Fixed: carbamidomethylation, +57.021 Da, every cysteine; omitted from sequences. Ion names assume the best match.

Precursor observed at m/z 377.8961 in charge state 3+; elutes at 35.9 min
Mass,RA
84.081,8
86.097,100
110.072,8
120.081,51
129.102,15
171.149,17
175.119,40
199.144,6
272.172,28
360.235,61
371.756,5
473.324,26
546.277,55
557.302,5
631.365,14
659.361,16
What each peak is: {"y1 +R": 175.12, "y3 +GK": 360.24, "b4": 546.28, "b5 +L": 659.36, "a5": 631.37, "K-NH3 immonium": 84.08, "L/I immonium": 86.10, "F immonium": 120.08}
Ranking:
  FRQNLLGKR (0.99)
Monoisotopic mass: 1130.6673 Da; Bond coverage: 4 of 8; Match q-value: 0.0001; Neutral mass: 1130.666 Da

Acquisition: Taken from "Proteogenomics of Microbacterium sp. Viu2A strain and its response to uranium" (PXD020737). Derived from Microbacterium sp. Sample details: strain: Viu2A. The protease used was trypsin. Measured on Q Exactive HF.